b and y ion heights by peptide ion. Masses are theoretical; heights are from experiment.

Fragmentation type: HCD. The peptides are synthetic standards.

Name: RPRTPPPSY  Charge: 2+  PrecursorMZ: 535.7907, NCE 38
Mz 182.081 Int 0.408 <y1>
Mz 353.211 Int 0.658 <b6 2+>
Mz 401.738 Int 0.475 <b7 2+>
Mz 445.254 Int 0.419 <b8 2+>
Mz 463.219 Int 0.936 <y4>
Mz 560.271 Int 0.766 <y5>
Mz 914.473 Int 1.000 <y8>

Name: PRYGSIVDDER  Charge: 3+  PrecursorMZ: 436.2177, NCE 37
Mz 175.119 Int 0.281 <y1>
Mz 237.627 Int 0.019 <b4 2+>
Mz 254.161 Int 0.140 <b2>
Mz 281.143 Int 0.032 <b5 2+>
Mz 304.162 Int 1.000 <y2>
Mz 417.224 Int 0.007 <b3>
Mz 419.188 Int 0.231 <y3>
Mz 474.246 Int 0.073 <b4>
Mz 534.215 Int 0.434 <y4>
Mz 561.278 Int 0.552 <b5>
Mz 633.284 Int 0.292 <y5>
Mz 674.362 Int 0.199 <b6>

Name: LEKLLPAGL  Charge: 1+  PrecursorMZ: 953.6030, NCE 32
Mz 189.123 Int 0.025 <y2>
Mz 243.134 Int 0.091 <b2>
Mz 260.160 Int 0.059 <y3>
Mz 357.213 Int 0.608 <y4>
Mz 371.229 Int 0.264 <b3>
Mz 470.297 Int 0.253 <y5>
Mz 484.313 Int 1.000 <b4>
Mz 597.397 Int 0.818 <b5>
Mz 694.450 Int 0.032 <b6>
Mz 711.476 Int 0.071 <y7>
Mz 765.487 Int 0.060 <b7>
Mz 822.508 Int 0.037 <b8>